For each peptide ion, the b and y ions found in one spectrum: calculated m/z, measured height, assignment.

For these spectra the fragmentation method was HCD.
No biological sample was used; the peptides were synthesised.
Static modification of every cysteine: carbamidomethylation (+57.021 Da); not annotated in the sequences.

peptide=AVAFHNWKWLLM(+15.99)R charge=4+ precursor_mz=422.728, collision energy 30
171.113 60 b2
175.119 30 y1
322.154 20 y2
367.705 16 y5^2+
431.752 5 y6^2+
433.897 62 y9^3+
435.238 86 y3
482.920 16 y10^3+
506.599 34 y11^3+
524.792 6 y7^2+
548.323 100 y4
581.813 27 y8^2+
650.343 60 y9^2+
723.877 19 y10^2+
734.402 96 y5
759.395 7 y11^2+
862.497 14 y6
1048.576 10 y7
1162.619 5 y8

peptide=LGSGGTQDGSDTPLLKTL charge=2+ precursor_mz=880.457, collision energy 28
132.102 3 y1
171.113 12 b2
233.150 22 y2
258.145 8 b3
315.166 4 b4
361.245 100 y3
372.188 4 b5
473.235 7 b6
474.329 30 y4
587.413 5 y5
601.294 9 b7
644.343 1 y12^2+
684.465 72 y6
716.321 20 b8
751.888 2 y15^2+
764.386 2 b16^2+
773.342 4 b9
785.513 22 y7
795.404 5 y16^2+
814.910 16 b17^2+
823.915 4 y17^2+
860.374 2 b10
900.540 7 y8
975.401 18 b11
987.572 8 y9
1044.594 34 y10
1076.449 26 b12
1159.620 37 y11
1173.502 3 b13
1286.586 25 b14
1388.727 10 y13
1399.670 19 b15
1445.748 9 y14
1502.770 6 y15
1589.802 2 y16
1646.823 2 y17

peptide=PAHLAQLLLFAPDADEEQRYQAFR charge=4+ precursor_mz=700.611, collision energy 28
169.097 1 b2
175.119 2 y1
306.156 1 b3
309.672 5 b6^2+
366.214 14 b7^2+
393.224 1 y3
419.240 2 b4
422.756 22 b8^2+
479.298 18 b9^2+
484.757 2 y7^2+
490.277 2 b5
521.283 1 y4
542.250 37 y13^3+
549.278 1 y8^2+
552.832 7 b10^2+
565.929 7 y14^3+
588.350 1 b11^2+
613.799 6 y9^2+
618.336 9 b6
671.313 2 y10^2+
684.346 1 y5
706.831 14 y11^2+
731.420 22 b7
764.345 7 y12^2+
812.871 100 y13^2+
844.504 23 b8
848.390 28 y14^2+
901.461 1 y23^3+
921.924 38 y15^2+
957.588 14 b9
978.466 17 y16^2+
1035.008 2 y17^2+
1104.656 2 b10
1175.693 3 b11

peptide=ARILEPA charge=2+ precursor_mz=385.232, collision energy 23
187.108 72 y2
227.660 1 b4^2+
228.146 2 b2
292.182 2 b5^2+
316.150 1 y3
340.708 3 b6^2+
341.230 2 b3
454.314 14 b4
583.356 100 b5
680.409 1 b6
698.420 1 y6

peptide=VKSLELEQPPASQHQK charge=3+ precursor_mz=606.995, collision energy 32
147.113 5 y1
228.171 15 b2
275.171 5 y2
314.164 1 y5^2+
315.203 4 b3
335.710 2 b6^2+
398.209 19 y7^2+
400.232 6 b7^2+
412.230 10 y3
428.287 2 b4
446.735 100 y8^2+
464.261 4 b8^2+
510.765 1 y9^2+
512.787 1 b9^2+
540.289 3 y4
557.329 10 b5
575.286 1 y10^2+
627.321 13 y5
631.828 2 y11^2+
670.413 12 b6
696.349 1 y12^2+
698.358 14 y6
752.891 1 y13^2+
795.411 65 y7
796.407 35 y14^2+
799.456 17 b7
860.455 1 y15^2+
892.464 84 y8
927.515 21 b8
1020.522 2 y9
1149.565 2 y10
1262.649 1 y11

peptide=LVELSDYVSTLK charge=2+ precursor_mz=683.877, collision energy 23
147.113 7 y1
213.160 100 b2
260.197 3 y2
342.202 63 b3
361.245 5 y3
448.277 21 y4
455.286 18 b4
456.737 3 y8^2+
513.279 2 y9^2+
542.318 6 b5
547.345 9 y5
577.801 14 y10^2+
627.335 12 y11^2+
657.345 4 b6
710.408 9 y6
820.409 4 b7
825.435 21 y7
912.467 62 y8
919.477 5 b8
1025.551 34 y9
1154.594 75 y10
1253.662 4 y11

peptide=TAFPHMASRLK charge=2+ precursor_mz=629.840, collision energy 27
147.113 8 y1
173.092 11 b2
320.160 7 b3
421.737 24 y7^2+
470.263 100 y8^2+
500.245 4 b9^2+
503.330 4 y4
543.797 36 y9^2+
554.272 3 b5
556.787 5 b10^2+
574.367 12 y5
579.316 8 y10^2+
705.408 13 y6
756.350 3 b7
842.466 8 y7
939.519 33 y8
999.483 3 b9

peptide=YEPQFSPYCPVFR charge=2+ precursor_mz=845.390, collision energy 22
175.119 1 y1
293.113 2 b2
322.187 1 y2
390.166 1 b3
469.731 1 y7^2+
518.225 1 b4
518.309 2 y4
650.811 1 y10^2+
665.293 4 b5
678.339 1 y5
699.337 100 y11^2+
752.325 4 b6
763.858 1 y12^2+
841.403 1 y6
938.455 11 y7
1012.441 1 b8
1025.487 9 y8
1172.556 6 y9
1300.614 1 y10
1368.593 1 b11
1397.667 3 y11
1515.661 1 b12